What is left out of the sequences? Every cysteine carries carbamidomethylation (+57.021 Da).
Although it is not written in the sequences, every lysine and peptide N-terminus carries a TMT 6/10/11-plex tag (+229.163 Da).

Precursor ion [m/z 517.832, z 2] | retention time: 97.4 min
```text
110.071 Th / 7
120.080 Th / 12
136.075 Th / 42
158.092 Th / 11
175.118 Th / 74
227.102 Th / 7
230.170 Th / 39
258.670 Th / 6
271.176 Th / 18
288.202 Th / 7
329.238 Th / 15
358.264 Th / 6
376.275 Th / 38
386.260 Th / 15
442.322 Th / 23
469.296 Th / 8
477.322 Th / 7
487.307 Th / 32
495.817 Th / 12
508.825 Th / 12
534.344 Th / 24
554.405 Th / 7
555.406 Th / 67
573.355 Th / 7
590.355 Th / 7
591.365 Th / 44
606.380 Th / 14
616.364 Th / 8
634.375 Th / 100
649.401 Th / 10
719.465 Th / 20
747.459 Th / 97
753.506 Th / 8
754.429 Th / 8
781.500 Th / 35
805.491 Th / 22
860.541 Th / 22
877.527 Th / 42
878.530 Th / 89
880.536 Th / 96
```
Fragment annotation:
mz,ion
175.12,y1 +R
288.20,y2 +L
649.40,y5 +TFL
386.26,b2 +GV
487.31,b3 +T
634.38,b4 +F
747.46,b5 +L
860.54,b6 +L
158.09,y1-17
271.18,y2-17
469.30,b3-18
616.36,b4-18
358.26,a2
606.38,a4
719.47,a5
508.83,precursor-18(2+)
120.08,F immonium
230.17,cleaved tag
Top candidate: GVTFLLR 0.98
Modifications: only the fixed ones
Chemical formula: C46[13C]4H84N11[15N]O11
Bond coverage: 5 of 6
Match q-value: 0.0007
Protein's organism: Felis catus

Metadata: Taxonomy: Felis catus. Sample conditions: material: kidney medulla. Proteins were digested with trypsin. The instrument was Orbitrap Fusion Lumos.